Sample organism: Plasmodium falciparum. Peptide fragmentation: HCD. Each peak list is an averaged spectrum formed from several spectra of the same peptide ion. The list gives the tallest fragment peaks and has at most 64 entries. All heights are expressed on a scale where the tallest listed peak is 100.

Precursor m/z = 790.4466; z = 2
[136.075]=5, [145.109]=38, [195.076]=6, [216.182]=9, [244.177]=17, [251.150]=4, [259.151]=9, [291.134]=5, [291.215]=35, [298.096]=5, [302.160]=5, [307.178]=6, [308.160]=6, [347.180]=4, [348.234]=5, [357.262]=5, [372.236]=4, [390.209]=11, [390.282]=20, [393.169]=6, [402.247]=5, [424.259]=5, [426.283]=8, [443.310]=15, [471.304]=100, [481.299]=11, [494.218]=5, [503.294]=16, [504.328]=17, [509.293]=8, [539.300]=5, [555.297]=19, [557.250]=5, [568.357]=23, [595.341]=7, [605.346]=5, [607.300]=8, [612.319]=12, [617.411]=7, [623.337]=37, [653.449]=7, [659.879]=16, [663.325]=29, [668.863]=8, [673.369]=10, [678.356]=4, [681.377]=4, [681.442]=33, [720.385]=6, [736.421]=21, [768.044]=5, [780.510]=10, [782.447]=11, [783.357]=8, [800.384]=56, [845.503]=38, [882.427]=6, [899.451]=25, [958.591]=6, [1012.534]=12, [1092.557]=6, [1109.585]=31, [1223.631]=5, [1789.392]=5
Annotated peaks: whole tag 145.11, a1 216.18, b1 244.18, internal HC(cam) 298.10, b2 357.26, y3 390.21, internal NPLV 424.26, a3 443.31, b3 471.30, y4 503.29, b8^2 539.30, y9^2 555.30, b4 568.36, internal PLVHC(cam) 607.30, y10^2 612.32, a5 653.45, y5 663.33, y11^2 668.86, b5 681.44, internal PLVHC(cam)I 720.39, b6 780.51, y6-17 783.36, y6 800.38, y7-17 882.43, y7 899.45, y8 1012.53, y9-17 1092.56, y9 1109.59, y10 1223.63
Possible identities: {"(itraq4)-VINPLVHC(cam)ITNR": "99%"}
Intensity explained: 60%
Bond coverage: 9 of 11